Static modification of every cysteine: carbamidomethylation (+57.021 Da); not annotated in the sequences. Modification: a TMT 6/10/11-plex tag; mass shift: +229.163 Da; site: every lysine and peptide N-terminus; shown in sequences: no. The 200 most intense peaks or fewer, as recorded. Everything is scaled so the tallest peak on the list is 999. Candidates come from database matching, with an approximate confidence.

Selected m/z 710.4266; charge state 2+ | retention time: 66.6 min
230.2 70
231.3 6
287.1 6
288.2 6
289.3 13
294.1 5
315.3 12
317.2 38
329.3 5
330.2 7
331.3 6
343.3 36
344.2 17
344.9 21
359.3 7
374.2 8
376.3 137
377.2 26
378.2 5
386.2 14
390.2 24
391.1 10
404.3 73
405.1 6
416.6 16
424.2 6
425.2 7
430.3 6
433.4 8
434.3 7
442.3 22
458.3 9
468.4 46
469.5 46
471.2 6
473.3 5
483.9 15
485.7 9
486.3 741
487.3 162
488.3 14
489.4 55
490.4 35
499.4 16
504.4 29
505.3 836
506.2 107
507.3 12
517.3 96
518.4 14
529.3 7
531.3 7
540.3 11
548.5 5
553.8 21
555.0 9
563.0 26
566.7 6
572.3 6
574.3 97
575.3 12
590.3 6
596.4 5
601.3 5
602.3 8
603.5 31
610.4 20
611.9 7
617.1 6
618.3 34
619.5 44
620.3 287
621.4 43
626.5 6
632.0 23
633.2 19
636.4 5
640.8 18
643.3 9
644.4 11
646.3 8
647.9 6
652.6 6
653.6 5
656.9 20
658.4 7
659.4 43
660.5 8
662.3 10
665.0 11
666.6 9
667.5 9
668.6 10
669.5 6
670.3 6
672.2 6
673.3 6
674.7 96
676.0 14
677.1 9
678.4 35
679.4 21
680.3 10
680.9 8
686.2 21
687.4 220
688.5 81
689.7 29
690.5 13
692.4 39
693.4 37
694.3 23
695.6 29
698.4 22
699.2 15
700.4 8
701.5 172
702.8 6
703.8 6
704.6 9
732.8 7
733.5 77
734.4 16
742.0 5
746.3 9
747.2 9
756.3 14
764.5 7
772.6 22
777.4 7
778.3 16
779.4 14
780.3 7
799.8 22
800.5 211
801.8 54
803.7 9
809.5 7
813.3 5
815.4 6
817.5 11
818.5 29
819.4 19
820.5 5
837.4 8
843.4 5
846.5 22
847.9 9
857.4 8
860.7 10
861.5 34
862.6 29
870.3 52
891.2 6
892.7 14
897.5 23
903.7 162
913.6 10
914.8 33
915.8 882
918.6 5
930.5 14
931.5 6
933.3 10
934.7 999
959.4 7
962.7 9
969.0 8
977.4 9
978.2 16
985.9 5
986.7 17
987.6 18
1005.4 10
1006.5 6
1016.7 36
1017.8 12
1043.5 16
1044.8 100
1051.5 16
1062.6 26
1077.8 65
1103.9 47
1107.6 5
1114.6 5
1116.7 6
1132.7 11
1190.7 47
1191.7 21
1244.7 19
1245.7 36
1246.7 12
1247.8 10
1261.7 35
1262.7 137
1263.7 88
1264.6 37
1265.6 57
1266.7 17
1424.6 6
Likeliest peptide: SSIGLIN[+0.9840]EK [99%]
Error: +0.0 ppm; Cleavages seen: 8 of 8; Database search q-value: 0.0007; Protein: BPI fold-containing family B member 1 (BPIFB1, Q8TDL5); Species: Homo sapiens; Measured neutral mass: 1418.839 Da
Annotation: 376.3 y1, 505.3 y2, 620.3 y3, 733.5 y4, 846.5 y5, 903.7 y6, 1016.7 y7, 317.2 b1, 404.3 b2, 517.3 b3, 574.3 b4, 687.4 b5, 800.5 b6, 1044.8 b8, 897.5 b7-H2O, 489.4 a3, 772.6 a6, 701.5 parent-H2O^2+, 377.2 y1 M+1, 405.1 b2 M+1, 506.2 y2 M+1, 518.4 b3 M+1, 575.3 b4 M+1, 621.4 y3 M+1, 688.5 b5 M+1, 734.4 y4 M+1, 1017.8 y7 M+1

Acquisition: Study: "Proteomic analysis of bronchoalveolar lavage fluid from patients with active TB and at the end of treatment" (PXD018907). The sample analysed here came from Homo sapiens. Conditions of this sample: material: bronchoalveolar lavage fluid supernatant; mixed groups: active TB pretreatment and end of treatment in one TMT set; extract: albumin and IgG depleted, C18 StageTip fractionated peptides; fraction: fraction 4. Enzymatic digestion was performed using trypsin. The instrument in this experiment was Orbitrap Fusion Lumos; ions were fragmented by CID. Fragment tolerance: 0.5 m/z.